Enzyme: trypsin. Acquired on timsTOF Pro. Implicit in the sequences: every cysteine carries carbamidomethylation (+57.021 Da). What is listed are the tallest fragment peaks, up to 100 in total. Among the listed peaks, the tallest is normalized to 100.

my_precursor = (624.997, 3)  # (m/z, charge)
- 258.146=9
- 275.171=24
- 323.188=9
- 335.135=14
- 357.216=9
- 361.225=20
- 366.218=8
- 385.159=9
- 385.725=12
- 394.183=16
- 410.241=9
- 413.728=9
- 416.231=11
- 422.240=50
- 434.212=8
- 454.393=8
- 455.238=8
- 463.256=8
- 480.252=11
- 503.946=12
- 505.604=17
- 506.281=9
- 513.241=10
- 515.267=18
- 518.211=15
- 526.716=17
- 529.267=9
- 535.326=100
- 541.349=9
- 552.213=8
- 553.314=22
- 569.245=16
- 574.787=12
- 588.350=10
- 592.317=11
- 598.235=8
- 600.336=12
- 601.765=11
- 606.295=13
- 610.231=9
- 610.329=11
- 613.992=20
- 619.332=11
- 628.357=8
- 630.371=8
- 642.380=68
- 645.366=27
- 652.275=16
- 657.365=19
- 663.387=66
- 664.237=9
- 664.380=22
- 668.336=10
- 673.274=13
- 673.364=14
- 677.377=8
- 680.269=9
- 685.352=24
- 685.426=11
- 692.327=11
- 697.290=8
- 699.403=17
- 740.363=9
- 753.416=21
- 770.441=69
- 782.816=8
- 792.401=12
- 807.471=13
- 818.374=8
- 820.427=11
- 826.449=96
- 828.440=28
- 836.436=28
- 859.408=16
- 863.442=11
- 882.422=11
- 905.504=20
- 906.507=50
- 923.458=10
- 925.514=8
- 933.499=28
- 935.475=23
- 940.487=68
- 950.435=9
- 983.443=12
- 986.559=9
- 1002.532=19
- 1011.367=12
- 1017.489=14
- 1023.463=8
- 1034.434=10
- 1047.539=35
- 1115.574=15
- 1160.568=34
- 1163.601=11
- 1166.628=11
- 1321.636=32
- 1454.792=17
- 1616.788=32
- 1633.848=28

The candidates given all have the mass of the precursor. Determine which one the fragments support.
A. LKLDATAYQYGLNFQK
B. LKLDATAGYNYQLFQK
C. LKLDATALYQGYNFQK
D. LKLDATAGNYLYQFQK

B, LKLDATAGYNYQLFQK.

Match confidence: confident, 99%
Identified fragments: 535.326 -> y4; 826.449 -> y6; 770.441 -> b8; 642.380 -> b6; 940.487 -> y7; 663.387 -> y5; 422.240 -> y3; 1047.539 -> b10; 1160.568 -> y9; 1321.636 -> b12-NH3; 933.499 -> b9; 275.171 -> y2; 753.416 -> b8-NH3; 905.504 -> a9; 515.267 -> b10-H2O++; 335.135 -> int GYN; 385.725 -> b8++; 619.332 -> p-NH3+++; 923.458 -> y7-NH3; 258.146 -> y2-NH3; 357.216 -> b7++; 413.728 -> y6++